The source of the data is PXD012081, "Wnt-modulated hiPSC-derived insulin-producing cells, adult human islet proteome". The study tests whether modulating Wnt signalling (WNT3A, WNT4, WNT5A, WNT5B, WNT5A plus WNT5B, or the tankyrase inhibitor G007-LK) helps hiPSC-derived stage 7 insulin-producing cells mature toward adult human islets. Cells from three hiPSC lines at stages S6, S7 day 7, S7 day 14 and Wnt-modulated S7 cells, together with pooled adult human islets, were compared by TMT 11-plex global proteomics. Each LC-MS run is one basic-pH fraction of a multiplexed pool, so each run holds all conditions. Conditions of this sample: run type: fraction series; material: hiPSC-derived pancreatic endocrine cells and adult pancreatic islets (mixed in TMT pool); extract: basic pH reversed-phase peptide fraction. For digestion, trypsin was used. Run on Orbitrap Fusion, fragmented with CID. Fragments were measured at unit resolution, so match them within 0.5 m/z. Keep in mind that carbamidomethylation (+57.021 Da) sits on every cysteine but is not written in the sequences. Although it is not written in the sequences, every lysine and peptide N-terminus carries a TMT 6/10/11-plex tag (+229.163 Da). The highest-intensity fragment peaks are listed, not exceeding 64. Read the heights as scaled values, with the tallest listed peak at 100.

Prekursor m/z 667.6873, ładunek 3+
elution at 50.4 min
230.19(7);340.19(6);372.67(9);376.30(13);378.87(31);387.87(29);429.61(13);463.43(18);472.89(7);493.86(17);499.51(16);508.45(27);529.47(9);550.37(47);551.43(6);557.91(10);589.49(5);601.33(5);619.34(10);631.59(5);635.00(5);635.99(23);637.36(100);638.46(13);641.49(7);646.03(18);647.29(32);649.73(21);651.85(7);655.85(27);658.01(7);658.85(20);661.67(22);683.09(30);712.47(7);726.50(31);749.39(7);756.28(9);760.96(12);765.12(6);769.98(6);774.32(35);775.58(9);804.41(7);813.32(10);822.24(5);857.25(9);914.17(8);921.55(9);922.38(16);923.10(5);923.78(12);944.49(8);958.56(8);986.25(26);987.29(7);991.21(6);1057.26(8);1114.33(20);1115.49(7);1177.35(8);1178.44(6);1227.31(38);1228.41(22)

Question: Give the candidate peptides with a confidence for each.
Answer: EQCPLEAGLHSSSK 99%

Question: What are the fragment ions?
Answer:
- y4, 637.36
- y3, 550.37
- b9, 1227.31
- y5, 774.32
- b3, 647.29
- b11++, 726.50
- b10++, 683.09
- y5++, 387.87
- y8++, 508.45
- b6, 986.25
- p-H2O+++, 661.67
- b9 M+1, 1228.41
- b8, 1114.33
- y2, 463.43
- b6++, 493.86
- y4 M+1, 638.46
- y1, 376.30
- b12-H2O++, 760.96
- a3 or y4-H2O, 619.34
- b8++, 557.91
- y5-H2O, 756.28
- b5, 857.25
- b7++, 529.47
- y7, 944.49
- b7, 1057.26
- b8 M+1, 1115.49
- b6 M+1, 987.29
- y7++, 472.89
- b13-H2O++, 804.41
- b12++, 769.98
- y3 M+1, 551.43
- y13++, 822.24

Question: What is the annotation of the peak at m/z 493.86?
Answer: mz=493.86; ion=b6++; description=the first 6 residues (EQCPLE), charge 2+

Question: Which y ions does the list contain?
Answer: y1, y2, y3, y4, y5, y7, y8 and y13.